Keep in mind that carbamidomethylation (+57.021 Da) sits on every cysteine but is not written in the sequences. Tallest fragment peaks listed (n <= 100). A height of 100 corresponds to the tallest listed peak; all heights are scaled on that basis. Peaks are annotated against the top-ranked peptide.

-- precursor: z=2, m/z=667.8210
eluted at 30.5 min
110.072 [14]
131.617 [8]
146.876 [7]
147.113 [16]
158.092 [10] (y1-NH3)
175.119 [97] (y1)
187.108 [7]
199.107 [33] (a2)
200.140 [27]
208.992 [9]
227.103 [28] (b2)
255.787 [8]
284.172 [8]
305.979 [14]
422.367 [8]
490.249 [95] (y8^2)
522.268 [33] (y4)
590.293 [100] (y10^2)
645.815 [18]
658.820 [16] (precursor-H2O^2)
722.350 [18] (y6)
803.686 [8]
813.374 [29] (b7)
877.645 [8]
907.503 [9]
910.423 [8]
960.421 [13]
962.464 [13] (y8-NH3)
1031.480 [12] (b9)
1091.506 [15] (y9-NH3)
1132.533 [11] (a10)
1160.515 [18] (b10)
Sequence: [+26.0157]-EAETRAEFAER [85%]
Monoisotopic mass: 1333.6262 Da
Matched intensity: 73%
Cleavages seen: 7 of 10
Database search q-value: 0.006
Precursor neutral mass: 1333.627 Da
Stretches of unproven order: T4-R5, A6-E7, F8-A9

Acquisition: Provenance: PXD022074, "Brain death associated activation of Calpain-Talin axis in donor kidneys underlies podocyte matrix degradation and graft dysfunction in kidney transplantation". The biological material was derived from Homo sapiens. Sample conditions: run type: fraction series; material: kidney cortex biopsy, pooled; fraction: gel slice 17. Peptides were produced with trypsin as the protease. What were the spectra measured on? Q Exactive HF.